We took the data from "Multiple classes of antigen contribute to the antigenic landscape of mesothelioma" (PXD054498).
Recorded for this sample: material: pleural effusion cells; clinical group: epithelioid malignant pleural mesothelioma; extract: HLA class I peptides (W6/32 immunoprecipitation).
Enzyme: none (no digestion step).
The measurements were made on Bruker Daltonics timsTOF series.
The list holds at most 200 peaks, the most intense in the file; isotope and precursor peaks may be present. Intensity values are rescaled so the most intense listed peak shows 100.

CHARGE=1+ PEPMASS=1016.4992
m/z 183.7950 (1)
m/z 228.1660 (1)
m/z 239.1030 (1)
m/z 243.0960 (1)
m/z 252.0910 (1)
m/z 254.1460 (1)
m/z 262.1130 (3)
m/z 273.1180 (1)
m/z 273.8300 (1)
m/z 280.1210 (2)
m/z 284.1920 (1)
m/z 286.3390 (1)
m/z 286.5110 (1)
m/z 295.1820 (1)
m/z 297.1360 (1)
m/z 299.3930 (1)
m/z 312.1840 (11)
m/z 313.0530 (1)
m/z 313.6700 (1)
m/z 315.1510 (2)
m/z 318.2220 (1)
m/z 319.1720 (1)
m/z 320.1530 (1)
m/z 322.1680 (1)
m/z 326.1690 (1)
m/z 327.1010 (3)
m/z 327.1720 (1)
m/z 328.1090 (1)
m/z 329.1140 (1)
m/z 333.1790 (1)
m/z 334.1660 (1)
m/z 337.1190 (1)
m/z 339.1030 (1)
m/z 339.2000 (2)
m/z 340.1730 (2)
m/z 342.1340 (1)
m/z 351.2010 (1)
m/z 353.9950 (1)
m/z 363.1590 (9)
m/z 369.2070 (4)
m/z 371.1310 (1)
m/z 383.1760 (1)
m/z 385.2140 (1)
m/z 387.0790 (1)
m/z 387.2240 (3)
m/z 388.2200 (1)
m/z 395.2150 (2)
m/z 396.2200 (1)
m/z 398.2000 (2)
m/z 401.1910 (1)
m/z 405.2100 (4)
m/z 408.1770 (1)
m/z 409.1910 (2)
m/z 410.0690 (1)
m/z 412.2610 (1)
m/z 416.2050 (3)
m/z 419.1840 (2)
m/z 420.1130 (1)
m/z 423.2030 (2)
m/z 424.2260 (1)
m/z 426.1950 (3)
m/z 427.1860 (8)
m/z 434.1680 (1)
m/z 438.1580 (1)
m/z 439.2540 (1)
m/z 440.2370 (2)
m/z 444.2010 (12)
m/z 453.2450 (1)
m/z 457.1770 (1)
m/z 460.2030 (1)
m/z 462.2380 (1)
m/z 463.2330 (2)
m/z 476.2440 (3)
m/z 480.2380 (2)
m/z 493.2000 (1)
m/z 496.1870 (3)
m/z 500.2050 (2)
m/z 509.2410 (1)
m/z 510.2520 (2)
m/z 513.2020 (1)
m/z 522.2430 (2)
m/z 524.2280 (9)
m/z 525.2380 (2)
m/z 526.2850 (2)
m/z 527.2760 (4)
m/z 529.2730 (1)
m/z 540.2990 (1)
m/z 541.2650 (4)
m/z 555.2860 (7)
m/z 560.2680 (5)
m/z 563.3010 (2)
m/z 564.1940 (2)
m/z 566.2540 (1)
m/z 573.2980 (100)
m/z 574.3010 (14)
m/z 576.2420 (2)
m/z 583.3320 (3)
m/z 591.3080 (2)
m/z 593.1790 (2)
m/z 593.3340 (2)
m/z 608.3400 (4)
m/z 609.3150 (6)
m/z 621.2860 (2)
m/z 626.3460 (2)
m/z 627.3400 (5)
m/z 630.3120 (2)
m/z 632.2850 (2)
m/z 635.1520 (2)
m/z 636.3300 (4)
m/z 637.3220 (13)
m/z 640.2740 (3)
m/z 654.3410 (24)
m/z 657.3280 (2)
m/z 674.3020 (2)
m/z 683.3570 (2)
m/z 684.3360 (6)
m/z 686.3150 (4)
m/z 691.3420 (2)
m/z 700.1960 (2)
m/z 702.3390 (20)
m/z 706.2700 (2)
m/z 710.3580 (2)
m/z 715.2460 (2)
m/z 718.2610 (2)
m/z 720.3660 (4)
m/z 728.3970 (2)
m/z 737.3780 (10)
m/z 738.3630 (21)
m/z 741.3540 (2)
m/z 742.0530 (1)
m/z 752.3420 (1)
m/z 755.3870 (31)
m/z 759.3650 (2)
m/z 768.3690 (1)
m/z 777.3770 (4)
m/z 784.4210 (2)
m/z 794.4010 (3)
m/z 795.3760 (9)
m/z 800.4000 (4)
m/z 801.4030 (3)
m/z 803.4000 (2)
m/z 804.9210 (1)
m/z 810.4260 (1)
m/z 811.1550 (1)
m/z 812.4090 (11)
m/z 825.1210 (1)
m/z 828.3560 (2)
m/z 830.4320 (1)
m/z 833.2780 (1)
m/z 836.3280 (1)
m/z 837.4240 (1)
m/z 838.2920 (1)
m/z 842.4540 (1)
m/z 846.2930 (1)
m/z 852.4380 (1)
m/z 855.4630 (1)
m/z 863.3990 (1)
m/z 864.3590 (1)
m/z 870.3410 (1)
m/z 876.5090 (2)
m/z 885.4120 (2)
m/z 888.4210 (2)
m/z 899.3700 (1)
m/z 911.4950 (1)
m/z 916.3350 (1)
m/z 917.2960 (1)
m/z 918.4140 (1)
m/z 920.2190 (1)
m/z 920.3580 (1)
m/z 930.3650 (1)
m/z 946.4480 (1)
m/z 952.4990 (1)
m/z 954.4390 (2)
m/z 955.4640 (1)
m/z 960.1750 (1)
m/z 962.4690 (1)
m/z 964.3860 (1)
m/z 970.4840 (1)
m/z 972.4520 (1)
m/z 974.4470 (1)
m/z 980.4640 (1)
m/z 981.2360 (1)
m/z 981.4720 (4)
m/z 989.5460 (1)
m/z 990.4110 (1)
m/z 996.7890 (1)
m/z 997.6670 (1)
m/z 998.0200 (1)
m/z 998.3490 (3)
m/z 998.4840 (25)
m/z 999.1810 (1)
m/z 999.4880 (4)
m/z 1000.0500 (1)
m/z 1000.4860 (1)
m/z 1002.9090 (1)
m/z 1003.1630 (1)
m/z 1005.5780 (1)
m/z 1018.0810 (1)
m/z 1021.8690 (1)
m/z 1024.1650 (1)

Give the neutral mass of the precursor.
The expression (m/z − 1.00728) × 1 evaluates to 1015.492 Da.

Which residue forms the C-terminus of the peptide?
Tryptophan, symbol W.

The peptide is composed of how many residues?
Length: 9 residues.

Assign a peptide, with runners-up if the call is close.
  QSVEPLTGW | 99%

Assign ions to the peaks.
  262.1130 y2
  312.1840 PLT internal
  326.1690 VEP internal
  363.1590 y3
  369.2070 PLTG internal
  416.2050 a4
  426.1950 b4-H2O
  427.1860 b4-NH3
  439.2540 VEPL internal
  444.2010 b4
  476.2440 y4
  524.2280 b5-NH3
  525.2380 b5-NH3 isotope
  541.2650 b5
  555.2860 y5-H2O
  573.2980 y5
  574.3010 y5 isotope
  626.3460 a6
  636.3300 b6-H2O
  637.3220 b6-NH3
  654.3410 b6
  684.3360 y6-H2O
  702.3390 y6
  737.3780 b7-H2O
  738.3630 b7-NH3
  755.3870 b7
  784.4210 a8
  794.4010 b8-H2O
  795.3760 b8-NH3
  812.4090 b8
  888.4210 y8
  998.4840 p-H2O
  999.4880 p-H2O isotope
  1000.4860 p-H2O 2nd isotope

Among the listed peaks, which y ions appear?
y2, y3, y4, y5, y6 and y8.